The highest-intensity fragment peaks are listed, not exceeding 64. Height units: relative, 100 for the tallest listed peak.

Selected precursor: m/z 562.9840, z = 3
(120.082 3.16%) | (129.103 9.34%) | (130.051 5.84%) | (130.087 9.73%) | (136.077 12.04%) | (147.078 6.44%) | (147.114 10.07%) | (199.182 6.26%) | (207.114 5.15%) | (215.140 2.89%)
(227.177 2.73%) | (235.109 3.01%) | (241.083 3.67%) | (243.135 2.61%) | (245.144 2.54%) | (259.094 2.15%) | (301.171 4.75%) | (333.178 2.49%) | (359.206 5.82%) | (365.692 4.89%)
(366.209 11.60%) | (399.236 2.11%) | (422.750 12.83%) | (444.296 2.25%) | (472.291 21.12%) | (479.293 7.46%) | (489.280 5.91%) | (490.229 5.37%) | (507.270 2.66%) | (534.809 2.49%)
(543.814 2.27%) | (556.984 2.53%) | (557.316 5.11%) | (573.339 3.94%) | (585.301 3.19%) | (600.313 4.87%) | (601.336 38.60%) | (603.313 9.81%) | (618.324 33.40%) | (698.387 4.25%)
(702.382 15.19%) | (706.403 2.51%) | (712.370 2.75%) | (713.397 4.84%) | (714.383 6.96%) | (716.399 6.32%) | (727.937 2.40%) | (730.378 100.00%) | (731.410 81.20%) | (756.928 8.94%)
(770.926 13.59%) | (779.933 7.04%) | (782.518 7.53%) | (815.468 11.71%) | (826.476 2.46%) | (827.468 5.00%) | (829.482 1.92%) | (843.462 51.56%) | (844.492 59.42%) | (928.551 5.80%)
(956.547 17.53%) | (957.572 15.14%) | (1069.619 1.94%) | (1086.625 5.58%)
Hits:
- RTTLEELLIERGEK (prob. 0.99)
Calculated mass: 1685.9312 Da; Matched intensity: 88%; Cleavages seen: 11 of 13; Observed mass: 1685.930 Da
Matched peaks:
ion	m/z
y1-H2O	129.103
y1-NH3	130.087
y1	147.114
LL-CO internal	199.182
TL internal	215.140
LL internal	227.177
EE-H2O internal	241.083
LE internal	243.135
y4++	245.144
EE internal	259.094
b5++	301.171
y3	333.178
b3	359.206
b6++	365.692
y6++	366.209
IER internal	399.236
y7++	422.750
a4	444.296
b4	472.291
y8++	479.293
y4	489.280
y9-H2O++	534.809
y9++	543.814
parent-H2O+++	556.984
parent-NH3+++	557.316
a5	573.339
y5-H2O	600.313
b5	601.336
y5	618.324
a6	702.382
b12++	706.403
b6-H2O	712.370
y6-H2O	713.397
y6-NH3	714.383
b6	730.378
y6	731.410
y13-H2O++	756.928
b13++	770.926
a7	815.468
y7-H2O	826.476
y7-NH3	827.468
b7	843.462
y7	844.492
a8	928.551
b8	956.547
y8	957.572
y9	1086.625

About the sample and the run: Proteolytic enzyme: trypsin. Instrument: Orbitrap Exploris 480; fragmentation: HCD.